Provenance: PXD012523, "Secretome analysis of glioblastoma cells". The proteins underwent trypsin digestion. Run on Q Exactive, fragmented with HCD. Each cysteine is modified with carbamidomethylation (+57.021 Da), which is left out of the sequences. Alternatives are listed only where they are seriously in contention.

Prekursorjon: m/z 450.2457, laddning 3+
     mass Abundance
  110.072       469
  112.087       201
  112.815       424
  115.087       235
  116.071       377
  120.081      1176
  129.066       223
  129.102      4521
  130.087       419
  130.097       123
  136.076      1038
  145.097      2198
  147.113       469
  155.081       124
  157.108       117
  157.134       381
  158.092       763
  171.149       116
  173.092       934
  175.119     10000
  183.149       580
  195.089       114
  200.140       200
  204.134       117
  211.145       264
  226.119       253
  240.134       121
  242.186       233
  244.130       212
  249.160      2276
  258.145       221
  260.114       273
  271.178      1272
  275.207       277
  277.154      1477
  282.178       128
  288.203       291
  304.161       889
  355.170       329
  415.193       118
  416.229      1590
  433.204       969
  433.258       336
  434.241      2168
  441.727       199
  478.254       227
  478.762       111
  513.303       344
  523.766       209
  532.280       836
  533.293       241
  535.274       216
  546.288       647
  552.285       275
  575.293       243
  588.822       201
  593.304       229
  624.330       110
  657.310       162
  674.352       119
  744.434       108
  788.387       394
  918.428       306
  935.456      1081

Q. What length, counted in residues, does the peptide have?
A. Peptide length = 11 residues.

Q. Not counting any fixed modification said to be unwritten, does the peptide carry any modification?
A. No, nothing to report.

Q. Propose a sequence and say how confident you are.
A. TAIKFNQLEER
Confidence in the match: very high

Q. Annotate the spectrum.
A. 175.119 y1 +R, 304.161 y2 +E, 433.204 y3 +E, 546.288 y4 +L, 674.352 y5 +Q, 788.387 y6 +N, 935.456 y7 +F, 532.280 y8++ +K, 588.822 y9++ +I, 173.092 b2 +TA, 157.108 y1-H2O, 158.092 y1-NH3, 415.193 y3-H2O, 918.428 y7-NH3, 523.766 y8-NH3++, 155.081 b2-H2O, 145.097 a2, 242.186 internal IK, 112.087 imm(R-NH3), 120.081 imm(F)

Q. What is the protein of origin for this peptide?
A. Collectin-12 (COLEC12, Q5KU26), residues 325 to 335.

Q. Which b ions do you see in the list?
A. b2.